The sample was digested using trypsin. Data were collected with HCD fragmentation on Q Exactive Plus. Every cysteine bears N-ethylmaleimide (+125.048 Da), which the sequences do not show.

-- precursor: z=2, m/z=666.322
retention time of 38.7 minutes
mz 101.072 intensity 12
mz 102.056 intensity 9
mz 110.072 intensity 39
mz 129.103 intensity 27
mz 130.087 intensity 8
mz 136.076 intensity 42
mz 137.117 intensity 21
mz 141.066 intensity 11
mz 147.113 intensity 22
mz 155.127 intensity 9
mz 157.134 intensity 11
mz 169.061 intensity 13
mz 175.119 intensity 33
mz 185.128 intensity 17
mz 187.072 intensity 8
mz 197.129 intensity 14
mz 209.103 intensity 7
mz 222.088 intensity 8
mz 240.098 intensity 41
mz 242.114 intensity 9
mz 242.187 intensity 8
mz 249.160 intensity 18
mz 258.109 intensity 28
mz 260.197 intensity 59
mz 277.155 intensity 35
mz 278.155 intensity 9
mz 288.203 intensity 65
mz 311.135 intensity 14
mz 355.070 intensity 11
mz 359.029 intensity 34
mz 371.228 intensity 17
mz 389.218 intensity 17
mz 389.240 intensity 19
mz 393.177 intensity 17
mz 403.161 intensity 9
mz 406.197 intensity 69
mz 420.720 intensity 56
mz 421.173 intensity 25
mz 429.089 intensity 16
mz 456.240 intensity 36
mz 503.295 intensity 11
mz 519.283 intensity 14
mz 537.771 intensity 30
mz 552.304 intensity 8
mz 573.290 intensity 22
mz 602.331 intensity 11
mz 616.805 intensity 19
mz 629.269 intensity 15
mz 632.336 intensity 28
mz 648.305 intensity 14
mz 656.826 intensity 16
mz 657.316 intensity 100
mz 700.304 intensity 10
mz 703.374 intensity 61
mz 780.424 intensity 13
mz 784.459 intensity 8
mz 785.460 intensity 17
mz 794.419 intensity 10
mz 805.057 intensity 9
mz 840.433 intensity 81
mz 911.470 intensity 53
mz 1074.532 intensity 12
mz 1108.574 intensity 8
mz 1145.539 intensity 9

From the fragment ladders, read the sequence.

The neutral mass of the precursor (m/z 666.322, 2+) is 1330.629 Da.

In the y series, reading runs from the C-terminus and begins at water plus a proton (19.018):
y1 175.119: +156.101 = R
y2 288.203: +113.084 = L/I
y4 503.295: +215.092 = possibly N + T, or Q + S (order not shown)
y5 632.336: +129.041 = E
y6 703.374: +71.038 = A
y7 840.433: +137.059 = H
y8 911.470: +71.037 = A
y9 1074.532: +163.062 = Y
From the last y ion up to MH+: 257.10 = possibly A + W, or E + Q (order not shown)

Here is the b series, read from the N-terminus and starting from a proton (1.007):
b? 187.072: +186.065 = possibly W, or A + D, or E + G (order not shown)
b? 258.109: +71.037 = A
b? 421.173: +163.064 = Y
b? 629.269: +208.096 = possibly A + H (order not shown)
b? 700.304: +71.035 = A

Combined: [186.065 Da]AYAHAE[215.092 Da]LR. These steps give only the mass of each gap. I and L are not distinguished.

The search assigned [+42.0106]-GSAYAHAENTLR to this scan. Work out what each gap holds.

[+42.0106]-GS weighs 186.064, for the gap of 186.065.
NT weighs 215.091, for the gap of 215.092.
The peptide's calculated mass is 1330.627 Da.

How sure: 85%
Peak labels: 175.12 [y1], 288.20 [y2], 503.30 [y4], 632.34 [y5], 703.37 [y6], 840.43 [y7], 420.72 [y7²⁺], 911.47 [y8], 456.24 [y8²⁺], 1074.53 [y9], 537.77 [y9²⁺], 573.29 [y10²⁺], 616.81 [y11²⁺], 187.07 [b2], 258.11 [b3], 421.17 [b4], 629.27 [b6], 700.30 [b7], 169.06 [b2-H2O], 240.10 [b3-H2O], 403.16 [b4-H2O], 393.18 [a4], 657.32 [p-H2O²⁺], 209.10 [internal-AH], 102.06 [imm. E], 110.07 [imm. H], 136.08 [imm. Y]